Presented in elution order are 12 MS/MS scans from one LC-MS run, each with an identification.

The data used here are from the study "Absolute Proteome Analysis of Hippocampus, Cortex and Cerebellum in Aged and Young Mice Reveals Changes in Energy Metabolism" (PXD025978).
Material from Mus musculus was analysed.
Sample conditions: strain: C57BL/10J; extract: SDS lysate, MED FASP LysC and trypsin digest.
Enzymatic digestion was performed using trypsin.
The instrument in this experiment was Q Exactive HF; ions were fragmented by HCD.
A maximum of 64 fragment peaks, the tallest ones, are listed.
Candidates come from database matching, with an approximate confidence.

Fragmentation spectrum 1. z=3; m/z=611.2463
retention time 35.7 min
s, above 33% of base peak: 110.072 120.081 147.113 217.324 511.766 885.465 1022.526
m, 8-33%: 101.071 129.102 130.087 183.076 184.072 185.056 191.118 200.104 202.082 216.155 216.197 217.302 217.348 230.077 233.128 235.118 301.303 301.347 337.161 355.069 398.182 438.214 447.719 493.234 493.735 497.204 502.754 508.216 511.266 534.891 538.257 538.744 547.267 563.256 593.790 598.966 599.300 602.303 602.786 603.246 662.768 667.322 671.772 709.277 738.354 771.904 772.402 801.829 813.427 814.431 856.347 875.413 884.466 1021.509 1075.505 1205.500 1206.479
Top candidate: NDPYHPDHFNCANCGK
Probability: 90%
Intensity explained: 33%; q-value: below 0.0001; Organism: Mus musculus; Order not fixed by the main ion series: N1-D2, P3-Y4, P6-D7, N10-G15
Fragment assignments:
110.072 imm H
120.081 imm F
129.102 y1-H2O
130.087 y1-NH3
147.113 y1
202.082 a2
230.077 b2
398.182 int(PYH)
497.204 y9++
534.891 y14+++
603.246 y11++
662.768 y12-H2O++
671.772 y12++
709.277 y7
801.829 y14++
856.347 y8
1205.500 y11

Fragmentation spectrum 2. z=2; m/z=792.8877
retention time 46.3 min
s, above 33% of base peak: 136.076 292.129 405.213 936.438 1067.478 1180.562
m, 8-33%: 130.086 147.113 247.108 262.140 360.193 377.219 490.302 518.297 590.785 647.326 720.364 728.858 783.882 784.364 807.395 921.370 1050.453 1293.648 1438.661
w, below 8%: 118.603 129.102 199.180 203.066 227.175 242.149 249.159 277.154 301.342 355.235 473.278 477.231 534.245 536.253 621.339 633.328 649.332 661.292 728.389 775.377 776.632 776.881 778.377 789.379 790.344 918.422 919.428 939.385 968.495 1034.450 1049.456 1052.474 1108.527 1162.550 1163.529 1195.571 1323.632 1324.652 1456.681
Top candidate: GAYLLMESSRSQDK
Probability: 99%
Intensity explained: 85%; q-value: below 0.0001; Organism: Mus musculus; Order not fixed by the main ion series: G1-A2
Fragment assignments:
129.102 y1-H2O
130.086 y1-NH3
136.076 imm Y
147.113 y1
199.180 int(LL-CO)
227.175 int(LL)
249.159 int(YL-CO)
262.140 y2
277.154 int(YL)
292.129 b3
377.219 a4
405.213 b4
477.231 y4
490.302 a5
518.297 b5
534.245 y9++
590.785 y10++
621.339 a6
633.328 y5
647.326 y11++
649.332 b6
720.364 y6
728.858 y12++
778.377 b7
783.882 p-H2O++
789.379 y7-H2O
807.395 y7
918.422 y8-H2O
919.428 y8-H2O isotope
936.438 y8
1050.453 y9-NH3
1067.478 y9
1162.550 y10-H2O
1163.529 y10-NH3
1180.562 y10
1195.571 b11
1293.648 y11
1323.632 b12
1438.661 b13

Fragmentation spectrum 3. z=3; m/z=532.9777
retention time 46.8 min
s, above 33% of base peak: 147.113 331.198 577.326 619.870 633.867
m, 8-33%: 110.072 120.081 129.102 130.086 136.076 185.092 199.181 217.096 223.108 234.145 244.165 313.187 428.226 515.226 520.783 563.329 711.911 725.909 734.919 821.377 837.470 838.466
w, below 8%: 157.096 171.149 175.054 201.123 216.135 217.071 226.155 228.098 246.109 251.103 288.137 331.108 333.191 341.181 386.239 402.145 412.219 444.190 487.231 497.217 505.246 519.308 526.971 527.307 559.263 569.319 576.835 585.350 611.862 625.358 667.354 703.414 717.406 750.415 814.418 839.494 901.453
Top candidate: RVGDTNLRAGLIPSK
Probability: 90%
Intensity explained: 55%; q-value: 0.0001; Organism: Mus musculus; Order not fixed by the main ion series: R1-D4, T5-G10
Fragment assignments:
120.081 b2-NH3++
129.102 y1-H2O
130.086 y1-NH3
147.113 y1
157.096 y3-H2O++
185.092 int(PS)
216.135 y2-H2O
234.145 y2
313.187 y3-H2O
331.198 y3
428.226 b4
520.783 b10++
526.971 p-H2O+++
527.307 p-NH3+++
576.835 y11-NH3++
577.326 b11++
585.350 y11++
625.358 b12-NH3++
633.867 b12++
711.911 y14-H2O++
725.909 b14++

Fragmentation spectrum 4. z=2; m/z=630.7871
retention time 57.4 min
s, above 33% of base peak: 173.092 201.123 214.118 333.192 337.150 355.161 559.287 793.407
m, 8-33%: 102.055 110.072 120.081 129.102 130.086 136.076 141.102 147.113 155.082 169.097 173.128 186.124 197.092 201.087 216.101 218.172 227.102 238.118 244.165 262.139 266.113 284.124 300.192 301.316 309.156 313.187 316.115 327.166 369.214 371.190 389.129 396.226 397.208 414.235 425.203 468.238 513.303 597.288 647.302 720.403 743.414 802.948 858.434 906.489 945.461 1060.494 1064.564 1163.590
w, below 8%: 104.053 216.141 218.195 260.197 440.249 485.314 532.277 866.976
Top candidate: AEDSDAIPEWK
Probability: 90%
Intensity explained: 28%; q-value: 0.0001; Organism: Mus musculus; Order not fixed by the main ion series: A1-E2, A6-I7, P8-E9
Fragment assignments:
102.055 imm E
129.102 y1-H2O
130.086 y1-NH3
147.113 y1
173.092 a2
201.087 b2
316.115 b3
333.192 y2
389.129 int(DSDA)
397.208 int(DAIP)
559.287 y4
743.414 y6
858.434 y7
945.461 y8
1060.494 y9

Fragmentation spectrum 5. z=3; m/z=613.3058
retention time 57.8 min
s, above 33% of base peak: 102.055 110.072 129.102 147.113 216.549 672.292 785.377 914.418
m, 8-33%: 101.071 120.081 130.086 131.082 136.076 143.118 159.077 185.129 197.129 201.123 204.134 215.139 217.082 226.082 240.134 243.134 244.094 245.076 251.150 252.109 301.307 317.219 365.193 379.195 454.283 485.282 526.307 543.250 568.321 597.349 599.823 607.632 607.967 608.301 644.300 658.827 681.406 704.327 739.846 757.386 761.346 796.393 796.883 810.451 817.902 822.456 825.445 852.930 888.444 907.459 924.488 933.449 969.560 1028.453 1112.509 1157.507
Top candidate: GERAEELENELNHLGK
Probability: 99%
Intensity explained: 66%; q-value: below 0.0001; Organism: Mus musculus; Order not fixed by the main ion series: G1-E5
Fragment assignments:
102.055 imm E
110.072 imm H
129.102 y1-H2O
130.086 y1-NH3
147.113 y1
159.077 a2
204.134 y2
215.139 int(EL-CO)
226.082 int(EN-H2O)
243.134 int(EL)
244.094 int(EN)
251.150 int(HL)
252.109 int(NH)
317.219 y3
365.193 int(LNH)
454.283 y4
543.250 b5
568.321 y5
607.632 p-NH3+++
607.967 p-NH3+++ isotope
608.301 p-NH3+++ 2nd isotope
644.300 a6
672.292 b6
681.406 y6
704.327 y12-NH3++
739.846 y13-NH3++
757.386 a7
761.346 b13++
785.377 b7
810.451 y7
817.902 b14++
907.459 y8-NH3
914.418 b8
924.488 y8
1028.453 b9
1157.507 b10

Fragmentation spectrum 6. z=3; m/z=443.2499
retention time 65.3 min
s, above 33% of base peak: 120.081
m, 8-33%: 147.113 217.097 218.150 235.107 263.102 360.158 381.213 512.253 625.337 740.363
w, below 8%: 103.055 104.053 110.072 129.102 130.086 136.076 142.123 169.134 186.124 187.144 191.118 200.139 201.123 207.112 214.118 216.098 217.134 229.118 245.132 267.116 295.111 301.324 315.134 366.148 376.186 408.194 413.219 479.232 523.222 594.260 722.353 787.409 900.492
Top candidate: LTNVLFNHLEK
Probability: 90%
Intensity explained: 35%; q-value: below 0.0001; Organism: Mus musculus; Order not fixed by the main ion series: L1-V4, F6-E10
Fragment assignments:
110.072 imm H
120.081 imm F
129.102 y1-H2O
130.086 y1-NH3
147.113 y1
187.144 a2
787.409 y6
900.492 y7

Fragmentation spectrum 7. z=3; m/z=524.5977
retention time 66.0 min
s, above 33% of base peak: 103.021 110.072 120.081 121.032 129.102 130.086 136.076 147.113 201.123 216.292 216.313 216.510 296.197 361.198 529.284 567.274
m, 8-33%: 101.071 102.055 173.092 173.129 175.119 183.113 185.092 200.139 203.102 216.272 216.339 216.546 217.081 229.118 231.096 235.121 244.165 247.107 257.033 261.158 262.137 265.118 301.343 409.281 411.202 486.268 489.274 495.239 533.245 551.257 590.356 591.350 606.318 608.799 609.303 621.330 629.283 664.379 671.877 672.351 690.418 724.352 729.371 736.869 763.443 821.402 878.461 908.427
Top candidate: HPSQTLSPSDFLDK
Probability: 90%
Intensity explained: 30%; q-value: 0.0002; Organism: Mus musculus; Order not fixed by the main ion series: H1-P2, S3-T5, S9-L12
Fragment assignments:
101.071 imm Q
110.072 imm H
120.081 imm F
129.102 y1-H2O
130.086 y1-NH3
147.113 y1
235.121 b2
262.137 y2
411.202 y7++
533.245 b5-H2O
551.257 b5
724.352 y6
821.402 y7
908.427 y8

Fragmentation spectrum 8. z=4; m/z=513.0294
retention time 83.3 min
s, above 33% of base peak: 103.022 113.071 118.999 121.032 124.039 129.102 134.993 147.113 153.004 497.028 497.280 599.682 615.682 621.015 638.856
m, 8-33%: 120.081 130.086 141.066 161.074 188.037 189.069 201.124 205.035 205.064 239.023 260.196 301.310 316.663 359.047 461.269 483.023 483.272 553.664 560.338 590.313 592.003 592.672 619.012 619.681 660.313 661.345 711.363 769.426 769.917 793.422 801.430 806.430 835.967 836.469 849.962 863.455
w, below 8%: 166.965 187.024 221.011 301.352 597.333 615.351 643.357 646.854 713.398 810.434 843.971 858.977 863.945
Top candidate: GM[Oxidation]ADRIISMRTQLVSNLK
Probability: 99%
Intensity explained: 29%; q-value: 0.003; Organism: Mus musculus; Order not fixed by the main ion series: G1-M2, R5-I6, S8-L13, S15-N16
Fragment assignments:
129.102 y1-H2O
130.086 y1-NH3
141.066 b2-CH4SO
147.113 y1
205.064 b2
260.196 y2
461.269 y4
497.028 p-CH4SO++++
497.280 p-CH4SO++++ isotope
553.664 y14+++
560.338 y5
592.003 y15+++
615.682 y16+++
638.856 y11++
660.313 b6

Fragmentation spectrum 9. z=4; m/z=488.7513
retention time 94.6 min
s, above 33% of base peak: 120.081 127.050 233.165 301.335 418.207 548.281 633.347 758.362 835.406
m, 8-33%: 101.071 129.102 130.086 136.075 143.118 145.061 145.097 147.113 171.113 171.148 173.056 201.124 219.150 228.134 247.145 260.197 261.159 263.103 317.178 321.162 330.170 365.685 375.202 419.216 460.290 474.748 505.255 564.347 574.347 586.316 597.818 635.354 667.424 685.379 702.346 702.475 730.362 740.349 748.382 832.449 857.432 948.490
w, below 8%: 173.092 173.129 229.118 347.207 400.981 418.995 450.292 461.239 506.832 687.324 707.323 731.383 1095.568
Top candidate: GDGMRGLAVFISDIRNCK
Probability: 99%
Intensity explained: 61%; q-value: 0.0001; Order not fixed by the main ion series: G1-D2, G3-L7, I14-C17
Fragment assignments:
120.081 imm F
129.102 y1-H2O
130.086 y1-NH3
143.118 int(GL-CO)
145.061 a2
147.113 y1
171.113 int(GL)
173.056 b2
173.129 int(IS-CO)
201.124 int(IS)
219.150 int(VF-CO)
229.118 int(DI)
233.165 int(FI-CO)
247.145 int(VF)
261.159 int(FI)
317.178 y5++
365.685 y6-H2O++
418.207 y7++
474.748 y8++
548.281 y9++
597.818 y10++
633.347 y5
687.324 b7
730.362 y6-H2O
740.349 b8-H2O
748.382 y6
758.362 b8
835.406 y7
857.432 b9
948.490 y8
1095.568 y9

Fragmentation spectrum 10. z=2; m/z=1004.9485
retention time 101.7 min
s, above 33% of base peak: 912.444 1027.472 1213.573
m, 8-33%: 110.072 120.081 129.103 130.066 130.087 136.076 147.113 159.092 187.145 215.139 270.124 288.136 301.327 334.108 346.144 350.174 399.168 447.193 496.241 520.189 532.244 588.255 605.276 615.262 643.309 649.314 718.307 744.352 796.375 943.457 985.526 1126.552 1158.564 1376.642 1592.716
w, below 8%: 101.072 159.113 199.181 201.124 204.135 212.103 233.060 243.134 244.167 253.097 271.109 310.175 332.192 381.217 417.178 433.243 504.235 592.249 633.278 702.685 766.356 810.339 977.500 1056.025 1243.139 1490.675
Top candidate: WTECLYSVDPATFDAYK
Probability: 99%
Intensity explained: 66%; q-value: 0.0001; Organism: Mus musculus; Order not fixed by the main ion series: W1-T2, P10-A11
Fragment assignments:
120.081 imm F
129.103 y1-H2O
130.087 y1-NH3
136.076 imm Y
147.113 y1
159.092 imm W
233.060 int(EC)
270.124 b2-H2O
288.136 b2
310.175 y2
334.108 int(TEC)
346.144 int(ECL)
350.174 int(YSV)
381.217 y3
399.168 b3-H2O
417.178 b3
447.193 int(TECL)
496.241 y4
520.189 b4
532.244 int(PATFD)
605.276 a5
615.262 b5-H2O
633.278 b5
643.309 y5
744.352 y6
912.444 y8
1027.472 y9
1126.552 y10
1213.573 y11
1376.642 y12
1592.716 y14

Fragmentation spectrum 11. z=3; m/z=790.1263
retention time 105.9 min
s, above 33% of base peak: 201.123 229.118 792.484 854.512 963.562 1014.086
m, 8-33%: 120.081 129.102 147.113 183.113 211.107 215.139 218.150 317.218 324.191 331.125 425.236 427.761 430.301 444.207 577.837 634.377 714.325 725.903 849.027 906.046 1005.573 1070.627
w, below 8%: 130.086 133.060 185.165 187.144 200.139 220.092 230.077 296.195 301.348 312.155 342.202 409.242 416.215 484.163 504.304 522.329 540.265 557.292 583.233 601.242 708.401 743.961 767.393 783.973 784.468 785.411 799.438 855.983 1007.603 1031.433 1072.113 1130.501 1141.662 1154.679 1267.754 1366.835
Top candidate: EVITDNLPGSIRAVVNLFLVAK
Probability: 99%
Intensity explained: 73%; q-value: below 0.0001; Organism: Mus musculus; Order not fixed by the main ion series: E1-V2, G9-F18
Fragment assignments:
120.081 imm F
129.102 y1-H2O
130.086 y1-NH3
147.113 y1
187.144 int(IT-CO)
200.139 y2-H2O
201.123 a2
211.107 b2-H2O
215.139 int(IT)
218.150 y2
229.118 b2
230.077 int(DN)
317.218 y3
324.191 b3-H2O
331.125 int(TDN)
342.202 b3
425.236 b4-H2O
430.301 y4
444.207 int(ITDN)
540.265 b5-H2O
743.961 y14++
767.393 b7-H2O
783.973 y15-NH3++
784.468 y15-NH3++ isotope
785.411 b7
792.484 y15++
849.027 y16++
906.046 y17++
963.562 y18++
1005.573 y19-NH3++
1014.086 y19++
1070.627 y20++

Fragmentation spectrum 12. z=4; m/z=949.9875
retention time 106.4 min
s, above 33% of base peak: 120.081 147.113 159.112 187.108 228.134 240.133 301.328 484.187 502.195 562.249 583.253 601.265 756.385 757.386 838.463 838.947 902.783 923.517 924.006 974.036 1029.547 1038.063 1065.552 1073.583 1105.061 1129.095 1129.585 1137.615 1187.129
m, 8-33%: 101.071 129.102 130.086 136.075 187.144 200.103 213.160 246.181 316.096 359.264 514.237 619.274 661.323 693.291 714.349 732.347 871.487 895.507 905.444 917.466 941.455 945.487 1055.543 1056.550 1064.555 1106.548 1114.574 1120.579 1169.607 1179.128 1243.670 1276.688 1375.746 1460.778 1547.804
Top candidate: SVCETVLMDFDALVQAQTGLGTAAVIVMDRSTDIVK
Probability: 90%
Intensity explained: 53%; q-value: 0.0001; Organism: Mus musculus; Order not fixed by the main ion series: S1-V2, C3-V6, M8-A12, G19-L20, G21-A24, I26-V27, M28-D33
Fragment assignments:
101.071 imm Q
120.081 imm F
129.102 y1-H2O
130.086 y1-NH3
147.113 y1
159.112 a2
187.108 b2
200.103 int(QA)
213.160 int(VL)
228.134 int(VQ)
246.181 y2
359.264 y3
502.195 b5-H2O
601.265 b6-H2O
619.274 b6
714.349 b7-H2O
732.347 b7
838.463 y16++
923.517 y18++
945.487 p-H2O++++
974.036 y19++
1029.547 y20-NH3++
1038.063 y20++
1064.555 y9
1073.583 y21++
1129.095 y22-NH3++
1137.615 y22++
1187.129 y23++
1243.670 y24++
1276.688 y11
1375.746 y12